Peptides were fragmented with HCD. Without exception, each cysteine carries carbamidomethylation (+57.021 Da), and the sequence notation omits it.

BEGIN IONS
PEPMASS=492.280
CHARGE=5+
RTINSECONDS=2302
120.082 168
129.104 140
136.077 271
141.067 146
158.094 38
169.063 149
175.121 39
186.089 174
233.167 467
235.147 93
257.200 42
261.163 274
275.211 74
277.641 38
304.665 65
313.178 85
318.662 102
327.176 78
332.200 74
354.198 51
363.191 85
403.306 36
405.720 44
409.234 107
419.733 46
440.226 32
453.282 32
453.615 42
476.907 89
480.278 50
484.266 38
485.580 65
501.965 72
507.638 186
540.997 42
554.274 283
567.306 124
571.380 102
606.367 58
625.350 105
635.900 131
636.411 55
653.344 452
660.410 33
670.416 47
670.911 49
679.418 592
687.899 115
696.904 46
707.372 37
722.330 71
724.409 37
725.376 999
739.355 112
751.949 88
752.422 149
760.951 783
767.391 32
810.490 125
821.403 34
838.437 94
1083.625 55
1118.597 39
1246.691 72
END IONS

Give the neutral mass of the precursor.
2456.364 Da; that is (m/z − 1.00728) times 5.

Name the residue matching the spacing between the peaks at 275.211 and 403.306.
The distance between the peaks is 128.095, which fits the residue mass of lysine (K), 128.095.

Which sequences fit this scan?
ANPRGENVVYSEVRIIQEKKK
Match probability: 0.99

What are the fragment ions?
129.104 -> y_1-H2O | 136.077 -> Y immonium | 158.094 -> a_2 | 169.063 -> b_2-NH3 | 186.089 -> b_2 | 257.200 -> y_2-H2O | 275.211 -> y_2 | 403.306 -> y_3 | 440.226 -> int. PRGE | 453.282 -> y_11+++ | 453.615 -> y_11+++ M+1 | 507.638 -> y_12+++ | 554.274 -> int. PRGEN | 571.380 -> y_9++ | 635.900 -> y_10++ | 653.344 -> int. PRGENV | 660.410 -> y_5 | 670.416 -> y_11-H2O++ | 670.911 -> y_11-NH3++ | 679.418 -> y_11++ | 722.330 -> b_7-NH3 | 739.355 -> b_7 | 751.949 -> y_12-H2O++ | 760.951 -> y_12++ | 810.490 -> y_13++ | 821.403 -> b_8-NH3

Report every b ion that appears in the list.
b2 and b7.

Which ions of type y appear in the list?
y2, y3, y5, y9, y10, y11, y12 and y13.

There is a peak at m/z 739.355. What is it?
m/z 739.355 is identified as b_7, representing the first 7 residues (ANPRGEN), charge 1+.